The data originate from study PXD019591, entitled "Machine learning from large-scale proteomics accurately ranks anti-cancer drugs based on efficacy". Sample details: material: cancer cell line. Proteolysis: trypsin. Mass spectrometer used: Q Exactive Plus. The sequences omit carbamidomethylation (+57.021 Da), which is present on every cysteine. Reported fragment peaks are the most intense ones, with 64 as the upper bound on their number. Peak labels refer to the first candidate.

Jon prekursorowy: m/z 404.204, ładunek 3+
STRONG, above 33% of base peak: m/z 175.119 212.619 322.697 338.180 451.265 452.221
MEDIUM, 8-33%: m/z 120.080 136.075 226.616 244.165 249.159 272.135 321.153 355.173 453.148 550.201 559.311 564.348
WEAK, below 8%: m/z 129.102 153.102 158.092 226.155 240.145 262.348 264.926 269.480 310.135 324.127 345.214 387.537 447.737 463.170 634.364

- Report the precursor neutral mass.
  With 1.00728 as the proton mass, (m/z − 1.00728) × 3 = 1209.590 Da.

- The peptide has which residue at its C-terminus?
  Arginine [R].

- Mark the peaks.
  136.075 [immonium Y], 158.092 [y1-NH3], 175.119 [y1], 226.616 [b4-H3PO4^2], 272.135 [b2], 321.153 [y2-NH3], 324.127 [b5^2], 338.180 [y2], 355.173 [b3-H3PO4], 451.265 [y3], 452.221 [b4-H3PO4], 453.148 [b3], 550.201 [b4], 564.348 [y4]

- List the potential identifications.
  DRT[Phospho]PPLLYR (secure, 99%)

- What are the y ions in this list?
  y1, y2, y3 and y4.